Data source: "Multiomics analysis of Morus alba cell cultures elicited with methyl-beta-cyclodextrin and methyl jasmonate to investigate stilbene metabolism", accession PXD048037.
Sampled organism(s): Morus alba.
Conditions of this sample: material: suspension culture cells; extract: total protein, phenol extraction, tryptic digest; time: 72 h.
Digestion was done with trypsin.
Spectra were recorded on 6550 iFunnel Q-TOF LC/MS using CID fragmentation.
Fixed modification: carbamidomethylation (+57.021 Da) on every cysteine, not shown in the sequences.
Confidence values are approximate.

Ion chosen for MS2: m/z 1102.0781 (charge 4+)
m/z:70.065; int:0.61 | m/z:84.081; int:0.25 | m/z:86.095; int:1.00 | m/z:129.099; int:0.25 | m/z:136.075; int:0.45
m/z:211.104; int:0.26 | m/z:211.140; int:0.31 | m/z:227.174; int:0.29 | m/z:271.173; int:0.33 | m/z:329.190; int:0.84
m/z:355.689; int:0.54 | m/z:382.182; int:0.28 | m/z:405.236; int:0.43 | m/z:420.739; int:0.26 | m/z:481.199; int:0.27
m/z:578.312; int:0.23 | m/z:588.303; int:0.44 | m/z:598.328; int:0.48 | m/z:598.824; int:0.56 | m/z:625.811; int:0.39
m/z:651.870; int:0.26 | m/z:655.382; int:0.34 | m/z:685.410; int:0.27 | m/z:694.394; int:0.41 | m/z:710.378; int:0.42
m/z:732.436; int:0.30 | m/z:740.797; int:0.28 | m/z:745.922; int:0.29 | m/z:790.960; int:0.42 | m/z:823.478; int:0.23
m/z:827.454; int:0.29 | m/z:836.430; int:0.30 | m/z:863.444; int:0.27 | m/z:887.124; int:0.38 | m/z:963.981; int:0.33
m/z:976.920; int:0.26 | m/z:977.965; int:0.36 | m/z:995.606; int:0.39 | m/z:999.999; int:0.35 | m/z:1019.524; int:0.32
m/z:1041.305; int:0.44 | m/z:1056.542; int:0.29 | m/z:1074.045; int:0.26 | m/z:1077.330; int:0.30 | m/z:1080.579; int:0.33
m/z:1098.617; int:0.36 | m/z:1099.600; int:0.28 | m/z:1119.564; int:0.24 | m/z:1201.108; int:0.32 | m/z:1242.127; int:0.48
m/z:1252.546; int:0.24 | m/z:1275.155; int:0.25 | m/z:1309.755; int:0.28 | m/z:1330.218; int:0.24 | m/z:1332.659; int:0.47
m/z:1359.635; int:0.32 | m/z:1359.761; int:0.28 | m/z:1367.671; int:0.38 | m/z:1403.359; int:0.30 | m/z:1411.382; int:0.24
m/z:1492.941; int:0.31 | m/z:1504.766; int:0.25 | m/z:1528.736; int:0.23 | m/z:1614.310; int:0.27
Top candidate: LLEPIKEQFPIISYADFYQLAGVVAVEVTGGPEVPFHPGR, carrying a sodium ion in place of a proton (+21.982 Da) at an undetermined site 40% or another sequence or form 60%
Precursor neutral mass: 4404.283 Da
What each peak is: {"y3 +PGR": 329.190, "y6 +PFH": 710.378, "y6²⁺": 355.689, "y12²⁺": 625.811, "y22²⁺": 1119.564, "y23²⁺ +Y": 1201.108, "y26²⁺ +ADF": 1367.671, "b2 +LL": 227.174, "b7": 823.478, "b9 +QF": 1098.617, "b10²⁺ +P": 598.328, "y13-NH3": 1332.659, "b9-H2O": 1080.579, "b13-H2O²⁺": 745.922, "b14-H2O²⁺": 827.454, "PFH internal": 382.182, "immonium P": 70.065, "immonium K-NH3": 84.081, "immonium L/I": 86.095, "immonium Y": 136.075}